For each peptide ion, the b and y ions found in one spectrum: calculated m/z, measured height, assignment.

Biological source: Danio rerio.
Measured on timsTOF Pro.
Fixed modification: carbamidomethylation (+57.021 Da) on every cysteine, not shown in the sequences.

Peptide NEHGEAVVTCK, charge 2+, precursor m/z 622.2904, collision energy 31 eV
	[244.09 41] <b2>
	[307.14 100] <y2>
	[381.15 83] <b3>
	[408.19 76] <y3>
	[438.17 48] <b4>
	[507.26 51] <y4>
	[567.22 69] <b5>
	[606.33 36] <y5>
	[638.25 50] <b6>
	[677.37 31] <y6>
	[737.32 54] <b7>
	[806.41 62] <y7>
	[836.39 43] <b8>
	[863.43 28] <y8>
	[937.44 28] <b9>
	[1000.49 7] <y9>
	[1097.47 17] <b10>
	[1129.53 36] <y10>

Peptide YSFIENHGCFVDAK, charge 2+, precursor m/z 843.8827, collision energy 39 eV
	[333.18 13] <y3>
	[398.17 49] <b3>
	[432.25 61] <y4>
	[511.26 70] <b4>
	[579.31 100] <y5>
	[640.30 28] <b5>
	[739.34 15] <y6>
	[754.34 38] <b6>
	[796.37 27] <y7>
	[891.40 27] <b7>
	[933.42 45] <y8>
	[948.42 76] <b8>
	[1047.47 14] <y9>
	[1176.51 61] <y10>
	[1354.59 46] <b11>
	[1469.62 30] <b12>

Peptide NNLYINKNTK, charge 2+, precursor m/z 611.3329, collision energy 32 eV
	[229.09 37] <b2>
	[248.16 11] <y2>
	[342.18 100] <b3>
	[362.20 9] <y3>
	[490.30 18] <y4>
	[505.24 7] <b4>
	[604.34 22] <y5>
	[618.32 3] <b5>
	[717.43 15] <y6>
	[860.46 3] <b7>
	[880.49 8] <y7>
	[974.51 8] <b8>
	[993.57 7] <y8>
	[1075.55 10] <b9>

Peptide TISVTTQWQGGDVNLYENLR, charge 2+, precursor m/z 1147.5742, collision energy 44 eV
	[288.20 51] <y2>
	[402.25 100] <y3>
	[502.29 37] <b5>
	[531.29 56] <y4>
	[603.33 68] <b6>
	[694.35 65] <y5>
	[731.39 11] <b7>
	[807.44 29] <y6>
	[917.47 11] <b8>
	[921.48 65] <y7>
	[1020.55 35] <y8>
	[1045.53 27] <b9>
	[1135.57 23] <y9>
	[1192.60 26] <y10>
	[1249.62 32] <y11>
	[1274.60 40] <b12>
	[1373.67 27] <b13>
	[1377.68 26] <y12>

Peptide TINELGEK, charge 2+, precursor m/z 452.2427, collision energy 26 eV
	[329.18 5] <b3>
	[333.18 48] <y3>
	[446.26 58] <y4>
	[575.30 64] <y5>
	[689.35 100] <y6>
	[757.37 19] <b7>
	[802.43 18] <y7>

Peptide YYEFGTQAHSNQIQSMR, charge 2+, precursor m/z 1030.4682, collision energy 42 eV
	[306.16 80] <y2>
	[327.13 45] <b2>
	[393.19 73] <y3>
	[456.18 100] <b3>
	[521.25 65] <y4>
	[603.24 59] <b4>
	[634.33 100] <y5>
	[660.27 20] <b5>
	[761.31 29] <b6>
	[876.44 47] <y7>
	[960.41 18] <b8>
	[963.47 43] <y8>
	[1100.53 51] <y9>
	[1171.56 39] <y10>
	[1299.62 49] <y11>

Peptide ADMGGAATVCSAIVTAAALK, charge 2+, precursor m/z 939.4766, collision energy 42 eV
	[402.27 35] <y4>
	[432.15 43] <b5>
	[503.19 100] <b6>
	[574.23 15] <b7>
	[574.36 72] <y6>
	[675.28 38] <b8>
	[774.35 15] <b9>
	[934.38 18] <b10>
	[1104.61 18] <y11>
	[1203.68 58] <y12>
	[1304.72 33] <y13>